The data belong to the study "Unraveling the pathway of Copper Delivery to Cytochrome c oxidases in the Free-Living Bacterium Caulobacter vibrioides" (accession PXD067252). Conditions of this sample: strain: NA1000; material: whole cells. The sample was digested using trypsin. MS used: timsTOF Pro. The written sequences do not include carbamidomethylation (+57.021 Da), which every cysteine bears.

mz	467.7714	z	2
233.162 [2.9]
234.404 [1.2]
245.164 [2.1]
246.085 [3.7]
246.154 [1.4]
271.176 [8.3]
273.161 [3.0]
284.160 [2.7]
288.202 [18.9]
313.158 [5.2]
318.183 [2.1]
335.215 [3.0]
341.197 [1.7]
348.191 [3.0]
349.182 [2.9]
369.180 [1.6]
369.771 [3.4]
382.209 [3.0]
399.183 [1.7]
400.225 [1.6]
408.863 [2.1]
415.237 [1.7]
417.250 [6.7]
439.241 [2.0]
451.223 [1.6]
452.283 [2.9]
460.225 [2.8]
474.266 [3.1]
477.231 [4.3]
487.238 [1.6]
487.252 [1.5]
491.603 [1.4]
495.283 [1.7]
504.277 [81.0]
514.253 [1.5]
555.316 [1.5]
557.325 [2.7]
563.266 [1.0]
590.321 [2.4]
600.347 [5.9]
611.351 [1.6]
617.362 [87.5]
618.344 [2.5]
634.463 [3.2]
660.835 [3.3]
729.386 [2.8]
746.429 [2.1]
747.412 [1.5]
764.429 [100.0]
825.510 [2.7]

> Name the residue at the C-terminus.
Arginine (R)

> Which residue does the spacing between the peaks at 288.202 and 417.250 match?
Gap of 129.048 observed, consistent with residue mass 129.043 for glutamate (E).

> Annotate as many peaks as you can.
- 288.20: y2 +LR
- 417.25: y3 +E
- 504.28: y4 +S
- 617.36: y5 +L
- 764.43: y6 +F
- 318.18: b3 +GIF
- 271.18: y2-NH3
- 487.25: y4-NH3
- 747.41: y6-NH3
- 348.19: int. FLS
- 477.23: int. FLSE

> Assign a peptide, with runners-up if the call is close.
GIFLSELR
Assignment confidence: 0.99

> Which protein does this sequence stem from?
Endolytic murein transglycosylase (mltG, A0A0H3C7B6), residues 272 to 279.

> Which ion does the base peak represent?
m/z: 764.429 | Ion: y6 | Description: the last 6 residues (FLSELR), charge 1+